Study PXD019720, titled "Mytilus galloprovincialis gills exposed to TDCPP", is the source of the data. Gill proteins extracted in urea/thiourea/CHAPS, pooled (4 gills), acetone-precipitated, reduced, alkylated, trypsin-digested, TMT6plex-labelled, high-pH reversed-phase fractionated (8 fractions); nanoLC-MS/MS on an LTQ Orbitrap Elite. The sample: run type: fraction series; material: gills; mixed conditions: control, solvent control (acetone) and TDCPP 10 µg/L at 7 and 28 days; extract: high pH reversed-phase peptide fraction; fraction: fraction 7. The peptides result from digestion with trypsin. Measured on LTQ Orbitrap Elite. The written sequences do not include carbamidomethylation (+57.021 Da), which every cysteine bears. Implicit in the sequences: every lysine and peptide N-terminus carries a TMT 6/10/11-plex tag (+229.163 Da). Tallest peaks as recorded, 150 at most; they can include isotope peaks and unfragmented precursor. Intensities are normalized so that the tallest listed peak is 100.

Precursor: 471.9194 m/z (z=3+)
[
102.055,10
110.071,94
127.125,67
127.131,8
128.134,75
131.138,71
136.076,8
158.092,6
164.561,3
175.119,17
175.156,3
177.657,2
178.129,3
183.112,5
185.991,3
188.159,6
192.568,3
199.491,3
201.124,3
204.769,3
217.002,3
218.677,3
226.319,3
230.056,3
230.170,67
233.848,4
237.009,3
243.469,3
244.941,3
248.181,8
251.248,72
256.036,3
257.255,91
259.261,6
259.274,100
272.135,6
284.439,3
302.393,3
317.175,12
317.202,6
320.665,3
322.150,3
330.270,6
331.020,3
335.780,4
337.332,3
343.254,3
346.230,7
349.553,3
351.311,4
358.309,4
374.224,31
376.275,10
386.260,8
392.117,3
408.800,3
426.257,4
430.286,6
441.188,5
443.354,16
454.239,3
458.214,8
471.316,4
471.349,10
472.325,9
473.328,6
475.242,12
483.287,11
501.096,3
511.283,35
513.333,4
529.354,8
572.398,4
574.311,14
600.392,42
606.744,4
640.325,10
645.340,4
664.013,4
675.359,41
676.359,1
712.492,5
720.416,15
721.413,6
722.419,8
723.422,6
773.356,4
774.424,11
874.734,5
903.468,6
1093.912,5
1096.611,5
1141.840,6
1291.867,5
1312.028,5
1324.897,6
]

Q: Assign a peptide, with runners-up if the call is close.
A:
* SGHEVTVWNR: confident, 99%

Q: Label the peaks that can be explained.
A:
| m/z | ion |
|---|---|
| 102.055 | Imm-E |
| 110.071 | Imm-H |
| 127.125 | tag reporter |
| 127.131 | tag reporter |
| 128.134 | tag reporter |
| 131.138 | tag reporter |
| 158.092 | y1-NH3 |
| 175.119 | y1 |
| 230.170 | whole tag |
| 272.135 | y2-NH3 |
| 317.202 | b1 |
| 320.665 | b4^2+ |
| 346.230 | a2 |
| 374.224 | b2 |
| 458.214 | y3-NH3 |
| 475.242 | y3 |
| 483.287 | a3 |
| 511.283 | b3 |
| 574.311 | y4 |
| 640.325 | b4 |
| 675.359 | y5 |
| 676.359 | y5 M+1 |
| 774.424 | y6 |
| 903.468 | y7 |

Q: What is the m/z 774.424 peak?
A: Peak m/z 774.424 -> y6: the last 6 residues (VTVWNR), charge 1+.

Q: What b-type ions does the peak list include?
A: b1, b2, b3 and b4.

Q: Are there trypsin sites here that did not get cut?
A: The peptide contains none.

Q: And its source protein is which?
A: Cytokine-like nuclear factor N-PAC (MGAL_10B076947, A0A8B6GPA0), residues 111 to 120.